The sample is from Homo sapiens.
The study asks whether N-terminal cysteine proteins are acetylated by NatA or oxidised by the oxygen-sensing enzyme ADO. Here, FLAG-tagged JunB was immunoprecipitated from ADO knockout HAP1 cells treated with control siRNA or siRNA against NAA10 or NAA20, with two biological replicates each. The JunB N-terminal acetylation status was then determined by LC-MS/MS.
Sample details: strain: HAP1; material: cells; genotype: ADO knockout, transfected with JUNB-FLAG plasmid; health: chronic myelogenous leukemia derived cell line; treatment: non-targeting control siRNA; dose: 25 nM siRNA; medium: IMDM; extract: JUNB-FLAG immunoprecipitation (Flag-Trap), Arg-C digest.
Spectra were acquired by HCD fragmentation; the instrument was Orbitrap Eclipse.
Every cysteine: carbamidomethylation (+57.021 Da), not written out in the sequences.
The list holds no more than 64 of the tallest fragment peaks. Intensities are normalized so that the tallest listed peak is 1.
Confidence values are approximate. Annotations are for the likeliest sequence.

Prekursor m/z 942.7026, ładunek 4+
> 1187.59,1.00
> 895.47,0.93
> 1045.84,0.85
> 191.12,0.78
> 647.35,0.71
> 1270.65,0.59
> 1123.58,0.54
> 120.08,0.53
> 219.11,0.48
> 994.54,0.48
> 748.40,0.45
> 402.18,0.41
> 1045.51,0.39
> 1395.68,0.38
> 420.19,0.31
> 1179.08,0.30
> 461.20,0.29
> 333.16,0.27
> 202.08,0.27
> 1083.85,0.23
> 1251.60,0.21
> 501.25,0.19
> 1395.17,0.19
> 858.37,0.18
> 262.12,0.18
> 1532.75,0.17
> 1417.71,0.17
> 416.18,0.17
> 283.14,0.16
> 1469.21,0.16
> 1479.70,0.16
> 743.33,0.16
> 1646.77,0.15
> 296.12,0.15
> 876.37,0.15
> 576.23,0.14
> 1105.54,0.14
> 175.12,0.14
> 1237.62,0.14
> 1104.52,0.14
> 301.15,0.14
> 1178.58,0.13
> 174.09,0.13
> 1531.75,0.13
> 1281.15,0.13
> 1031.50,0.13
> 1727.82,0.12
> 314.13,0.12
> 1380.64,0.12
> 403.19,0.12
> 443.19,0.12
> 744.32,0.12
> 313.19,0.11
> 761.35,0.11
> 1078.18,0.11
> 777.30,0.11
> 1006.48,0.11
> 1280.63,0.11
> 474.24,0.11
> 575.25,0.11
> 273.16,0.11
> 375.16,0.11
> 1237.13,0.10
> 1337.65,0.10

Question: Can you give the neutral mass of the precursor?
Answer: 3766.781 Da, where the mass equals 4 times (m/z − 1.00728).

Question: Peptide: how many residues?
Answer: 33 amino acid residues.

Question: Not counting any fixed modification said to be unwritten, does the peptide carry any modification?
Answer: None to report.

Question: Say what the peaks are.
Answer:
175.12	y1
647.35	y5
748.40	y6
895.47	y7
994.54	y8
1123.58	y9
1270.65	y10
1417.71	y11
1531.75	y12
1646.77	y13
1031.50	y17++
1187.59	y20++
1237.13	y21++
1280.63	y22++
1337.65	y23++
1395.17	y24++
1045.51	y27+++
1083.85	y28+++
219.11	b2
333.16	b3
420.19	b4
1178.58	y20-H2O++
1179.08	y20-NH3++
402.18	b4-H2O
501.25	b5-H2O
191.12	a2
174.09	NS-CO internal
202.08	NS internal
262.12	FN internal
283.14	NSV-H2O internal
296.12	DPT-H2O internal
301.15	NSV internal
313.19	PSK internal
314.13	DPT internal
416.18	NSVD internal
461.20	DPTF internal
575.25	PTFDN internal
120.08	immonium F
1045.84	y27+++ isotope
1532.75	y12 isotope

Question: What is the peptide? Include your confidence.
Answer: AFNSVDPTFDNSVPSKSEAKDNFFEVFTPVFER (prob. 99%)

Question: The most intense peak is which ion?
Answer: The peak at m/z 1187.59 is y20++: the last 20 residues (PSKSEAKDNFFEVFTPVFER), charge 2+.